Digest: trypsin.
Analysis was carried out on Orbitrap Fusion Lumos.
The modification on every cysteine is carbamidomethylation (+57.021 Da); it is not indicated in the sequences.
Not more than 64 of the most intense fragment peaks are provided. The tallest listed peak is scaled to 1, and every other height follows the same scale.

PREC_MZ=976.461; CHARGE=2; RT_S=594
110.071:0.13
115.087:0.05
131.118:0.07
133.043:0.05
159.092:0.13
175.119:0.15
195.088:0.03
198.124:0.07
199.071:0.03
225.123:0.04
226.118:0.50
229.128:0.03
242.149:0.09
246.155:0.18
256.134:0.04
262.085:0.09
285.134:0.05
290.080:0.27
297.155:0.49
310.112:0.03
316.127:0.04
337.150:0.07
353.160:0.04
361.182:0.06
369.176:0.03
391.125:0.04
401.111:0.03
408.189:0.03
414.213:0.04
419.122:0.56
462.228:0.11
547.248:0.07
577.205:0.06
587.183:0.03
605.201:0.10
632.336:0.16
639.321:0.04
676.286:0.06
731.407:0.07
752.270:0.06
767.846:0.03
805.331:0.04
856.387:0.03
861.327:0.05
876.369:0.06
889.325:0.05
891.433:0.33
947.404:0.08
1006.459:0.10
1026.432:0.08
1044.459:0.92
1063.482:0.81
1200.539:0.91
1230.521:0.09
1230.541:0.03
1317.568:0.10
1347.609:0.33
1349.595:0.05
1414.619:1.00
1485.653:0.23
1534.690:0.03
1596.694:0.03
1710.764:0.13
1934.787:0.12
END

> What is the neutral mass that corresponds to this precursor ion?
The calculation (m/z − 1.00728) × 2 returns 1950.907 Da.

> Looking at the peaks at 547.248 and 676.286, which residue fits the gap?
The difference is 129.038, which corresponds to glutamate (E), residue mass 129.043.

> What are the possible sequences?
{"LQPQAPSWPAAEEGEGER": "very high, 99%"}

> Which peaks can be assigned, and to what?
1414.619 y13, 1044.459 y10, 297.155 int. PQA, 891.433 b8-NH3, 1485.653 y14, 175.119 y1, 159.092 immonium W, 1710.764 y16, 1317.568 y12, 242.149 b2, 947.404 y9, 547.248 y5, 876.369 y8, 676.286 y6, 361.182 y3, 225.123 b2-NH3, 805.331 y7, 1596.694 y15-NH3, 369.176 int. PAAE, 1230.541 y11
Probable second peptide in the scan: CEEWFHGDCVGISEAR (2+, m/z 976.41): 246.155 y2, 290.080 b2, 419.122 b3, 462.228 y4, 605.201 b4, 632.336 y6, 731.407 y7, 752.270 b5, 889.325 b6, 1006.459 y9, 1063.482 y10, 1200.539 y11, 1347.609 y12